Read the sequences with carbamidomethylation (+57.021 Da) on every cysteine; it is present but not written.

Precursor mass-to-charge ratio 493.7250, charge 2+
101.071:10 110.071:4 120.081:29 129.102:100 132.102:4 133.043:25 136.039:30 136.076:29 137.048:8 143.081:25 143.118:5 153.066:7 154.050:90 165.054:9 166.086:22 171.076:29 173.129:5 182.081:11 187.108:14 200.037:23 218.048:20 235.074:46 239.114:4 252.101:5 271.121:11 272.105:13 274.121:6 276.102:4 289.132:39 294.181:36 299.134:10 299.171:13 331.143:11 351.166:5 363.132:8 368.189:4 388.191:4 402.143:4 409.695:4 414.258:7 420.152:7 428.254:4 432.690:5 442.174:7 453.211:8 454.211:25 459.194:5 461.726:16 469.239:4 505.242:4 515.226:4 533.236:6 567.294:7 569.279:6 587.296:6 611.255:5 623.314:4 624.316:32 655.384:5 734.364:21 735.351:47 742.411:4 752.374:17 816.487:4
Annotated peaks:
101.071	immonium Q
120.081	immonium F
133.043	immonium C(cam)
166.086	y1
171.076	b2-64
235.074	b2
294.181	y2
299.134	b3-64
299.171	int QGL
331.143	int GLC
363.132	b3
402.143	b4-18
420.152	b4
454.211	y3
461.726	parent-64^2+
469.239	b5-64
505.242	a5
515.226	b5-18
533.236	b5
567.294	y4
624.316	y5
735.351	y6-17
752.374	y6
Suggested sequence: SM(ox)QGLCKF - confident, 99%
Elemental formula: C41H67N11O13S2
Calculated monoisotopic mass: 985.4361 Da
Bonds covered: 6 of 7
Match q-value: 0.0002
From protein: Solute carrier family 25 member 3 (SLC25A3, Q00325)

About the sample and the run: The biological material was derived from Homo sapiens. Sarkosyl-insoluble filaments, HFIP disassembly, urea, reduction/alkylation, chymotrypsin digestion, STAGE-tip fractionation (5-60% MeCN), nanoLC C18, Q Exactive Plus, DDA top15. Sample conditions: material: prefrontal cortex, sarkosyl-insoluble filament extract; clinical group: FTLD-TDP type C; extract: sarkosyl-insoluble, chymotrypsin digest; fraction: 2. The digest was prepared with chymotrypsin. The spectra come from Q Exactive Plus, and fragmentation was by HCD.